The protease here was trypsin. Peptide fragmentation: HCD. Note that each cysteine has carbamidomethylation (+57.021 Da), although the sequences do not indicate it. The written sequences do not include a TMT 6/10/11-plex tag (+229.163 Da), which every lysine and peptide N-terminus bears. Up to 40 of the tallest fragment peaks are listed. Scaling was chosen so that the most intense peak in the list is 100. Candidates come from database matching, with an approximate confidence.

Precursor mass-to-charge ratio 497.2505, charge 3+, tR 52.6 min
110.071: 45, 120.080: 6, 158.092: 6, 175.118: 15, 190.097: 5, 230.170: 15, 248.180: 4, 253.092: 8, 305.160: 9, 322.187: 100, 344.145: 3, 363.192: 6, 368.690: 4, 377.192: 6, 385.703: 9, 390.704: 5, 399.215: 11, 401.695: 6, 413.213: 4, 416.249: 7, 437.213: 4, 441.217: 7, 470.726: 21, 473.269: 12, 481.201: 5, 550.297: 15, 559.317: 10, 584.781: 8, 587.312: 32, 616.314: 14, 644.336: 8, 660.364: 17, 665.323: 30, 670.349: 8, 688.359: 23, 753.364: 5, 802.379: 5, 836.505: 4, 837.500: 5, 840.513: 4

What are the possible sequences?
- WGNTHDLDFR	secure, 99%

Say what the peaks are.
110.071 [immonium H], 120.080 [immonium F], 158.092 [y1-NH3], 175.118 [y1], 230.170 [whole tag], 253.092 [HD internal], 305.160 [y2-NH3], 322.187 [y2], 344.145 [DLD internal], 401.695 [y6++], 413.213 [b5++], 416.249 [b1], 437.213 [y3], 470.726 [b6++], 473.269 [b2], 481.201 [HDLD internal], 550.297 [y4], 559.317 [a3], 584.781 [b8++], 587.312 [b3], 660.364 [a4], 665.323 [y5], 670.349 [b4-H2O], 688.359 [b4], 802.379 [y6]

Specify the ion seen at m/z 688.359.
m/z 688.359: b4, the first 4 residues (WGNT), charge 1+.

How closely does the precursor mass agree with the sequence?
The m/z should be 497.2510 in theory, so the error is -1.1 ppm.

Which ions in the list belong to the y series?
y1, y2, y3, y4, y5 and y6.